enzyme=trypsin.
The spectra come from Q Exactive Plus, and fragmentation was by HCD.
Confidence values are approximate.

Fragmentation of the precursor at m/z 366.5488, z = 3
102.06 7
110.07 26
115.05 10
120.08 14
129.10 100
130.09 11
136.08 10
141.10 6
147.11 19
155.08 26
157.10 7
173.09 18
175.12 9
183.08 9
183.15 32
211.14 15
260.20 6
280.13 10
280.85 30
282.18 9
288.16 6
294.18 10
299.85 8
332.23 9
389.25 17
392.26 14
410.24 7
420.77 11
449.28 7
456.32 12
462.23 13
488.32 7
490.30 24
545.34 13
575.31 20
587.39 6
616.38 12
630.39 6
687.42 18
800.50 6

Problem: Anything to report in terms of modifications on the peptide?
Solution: Yes, the peptide is modified: a diglycine remnant of ubiquitin on K9.

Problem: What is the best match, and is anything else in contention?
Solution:
1. EAPLAAGVK(gg)K | high

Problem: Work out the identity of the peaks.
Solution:
* 147.11 = y1
* 389.25 = y2
* 488.32 = y3
* 545.34 = y4
* 616.38 = y5
* 687.42 = y6
* 800.50 = y7
* 449.28 = y8++
* 299.85 = y8+++
* 129.10 = y1-H2O
* 130.09 = y1-NH3
* 183.08 = b2-H2O
* 280.13 = b3-H2O
* 102.06 = a1
* 173.09 = a2
* 282.18 = int. APL
* 410.24 = int. PLAAG